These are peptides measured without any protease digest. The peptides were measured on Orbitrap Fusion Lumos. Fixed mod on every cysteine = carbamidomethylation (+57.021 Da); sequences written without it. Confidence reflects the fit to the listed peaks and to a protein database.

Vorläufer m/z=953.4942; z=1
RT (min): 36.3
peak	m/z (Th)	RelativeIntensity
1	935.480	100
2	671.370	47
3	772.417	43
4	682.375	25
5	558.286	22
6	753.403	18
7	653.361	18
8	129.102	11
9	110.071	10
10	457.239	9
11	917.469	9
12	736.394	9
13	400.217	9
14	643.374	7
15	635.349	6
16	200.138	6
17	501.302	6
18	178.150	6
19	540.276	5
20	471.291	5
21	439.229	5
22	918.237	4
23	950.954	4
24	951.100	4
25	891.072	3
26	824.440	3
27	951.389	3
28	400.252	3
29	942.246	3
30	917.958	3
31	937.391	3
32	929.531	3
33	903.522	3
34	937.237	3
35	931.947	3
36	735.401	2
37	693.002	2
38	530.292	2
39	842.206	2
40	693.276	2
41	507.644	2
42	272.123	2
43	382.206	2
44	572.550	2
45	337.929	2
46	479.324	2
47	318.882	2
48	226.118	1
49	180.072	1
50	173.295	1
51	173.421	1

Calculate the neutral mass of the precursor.
A neutral mass of 952.487 Da follows from (m/z − 1.00728) × 1.

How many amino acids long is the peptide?
Length: 9 residues.

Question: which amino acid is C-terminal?
Y (tyrosine).

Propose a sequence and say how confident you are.
EAAKGTLTY [near certain, 99%]

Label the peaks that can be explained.
200.138: int(AK), 272.123: b3, 382.206: b4-H2O, 400.217: b4, 400.252: int(KGTL), 439.229: b5-H2O, 457.239: b5, 530.292: a6, 540.276: b6-H2O, 558.286: b6, 643.374: a7, 653.361: b7-H2O, 671.370: b7, 682.375: y6, 735.401: y7-H2O, 753.403: y7, 772.417: b8, 824.440: y8, 935.480: prec-H2O

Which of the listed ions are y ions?
y6, y7 and y8.